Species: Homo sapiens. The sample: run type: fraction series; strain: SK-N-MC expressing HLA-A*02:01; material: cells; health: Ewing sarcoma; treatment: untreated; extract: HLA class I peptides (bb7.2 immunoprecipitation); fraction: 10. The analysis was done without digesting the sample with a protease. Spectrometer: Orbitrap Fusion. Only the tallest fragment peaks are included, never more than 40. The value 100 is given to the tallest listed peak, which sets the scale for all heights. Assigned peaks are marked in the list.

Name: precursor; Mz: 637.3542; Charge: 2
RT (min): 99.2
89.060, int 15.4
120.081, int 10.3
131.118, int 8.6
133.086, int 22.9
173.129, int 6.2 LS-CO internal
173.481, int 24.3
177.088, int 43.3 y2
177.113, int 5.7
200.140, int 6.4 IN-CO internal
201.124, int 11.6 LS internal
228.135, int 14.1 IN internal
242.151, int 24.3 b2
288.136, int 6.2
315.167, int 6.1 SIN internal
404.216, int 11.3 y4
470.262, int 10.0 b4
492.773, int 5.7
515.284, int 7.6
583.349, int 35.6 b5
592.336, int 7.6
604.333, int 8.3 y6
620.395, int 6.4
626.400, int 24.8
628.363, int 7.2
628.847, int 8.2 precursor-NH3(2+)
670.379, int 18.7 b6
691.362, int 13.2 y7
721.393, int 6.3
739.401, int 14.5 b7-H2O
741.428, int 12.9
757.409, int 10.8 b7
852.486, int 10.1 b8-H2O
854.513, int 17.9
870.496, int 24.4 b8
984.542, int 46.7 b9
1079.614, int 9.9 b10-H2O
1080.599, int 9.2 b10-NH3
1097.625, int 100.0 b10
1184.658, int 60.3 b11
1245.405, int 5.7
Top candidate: LQLDLSSINISA (secure)
Mods: none | Formula: C55H96N14O20 | Mass error: +1.0 ppm | Matched intensity: 72% | Cleavages seen: 9 of 11 | Protein match: ATPase family AAA domain-containing protein 2 (ATAD2, Q6PL18) | Protein positions: 665-676 | Precursor neutral mass: 1272.694 Da